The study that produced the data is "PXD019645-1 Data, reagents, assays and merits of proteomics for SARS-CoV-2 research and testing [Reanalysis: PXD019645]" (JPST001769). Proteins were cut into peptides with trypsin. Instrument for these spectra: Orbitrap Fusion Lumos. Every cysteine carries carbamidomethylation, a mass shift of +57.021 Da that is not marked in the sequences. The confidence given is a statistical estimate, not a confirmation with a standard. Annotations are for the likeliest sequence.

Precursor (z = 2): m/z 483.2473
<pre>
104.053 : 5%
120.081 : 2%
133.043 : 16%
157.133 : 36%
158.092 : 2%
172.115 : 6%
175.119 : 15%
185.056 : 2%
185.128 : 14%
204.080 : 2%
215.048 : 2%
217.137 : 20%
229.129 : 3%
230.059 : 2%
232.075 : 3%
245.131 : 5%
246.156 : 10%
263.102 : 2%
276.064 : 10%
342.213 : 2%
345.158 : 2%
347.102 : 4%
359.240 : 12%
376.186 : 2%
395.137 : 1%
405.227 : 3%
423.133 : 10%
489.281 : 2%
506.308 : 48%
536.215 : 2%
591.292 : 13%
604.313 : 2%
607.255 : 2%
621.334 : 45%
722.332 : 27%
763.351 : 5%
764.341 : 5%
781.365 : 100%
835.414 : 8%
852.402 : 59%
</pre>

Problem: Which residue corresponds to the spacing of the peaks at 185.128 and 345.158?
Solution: For a gap of 160.030, the match is cysteine (C) with carbamidomethylation, with residue mass 160.031.

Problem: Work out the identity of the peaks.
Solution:
120.081	imm F
133.043	imm C(cam)
157.133	a2
158.092	y1-NH3
175.119	y1
185.128	b2
204.080	int. AC-CO
229.129	y2-NH3
232.075	int. AC
246.156	y2
263.102	int. DF
276.064	int. CD
342.213	y3-NH3
345.158	b3
347.102	int. ACD
359.240	y3
376.186	int. DFL
423.133	int. CDF
489.281	y4-NH3
506.308	y4
536.215	int. CDFL
604.313	y5-NH3
607.255	b5
621.334	y5
763.351	y6-H2O
764.341	y6-NH3
781.365	y6
852.402	y7

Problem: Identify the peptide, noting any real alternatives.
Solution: LACDFLAR (confidence 99%)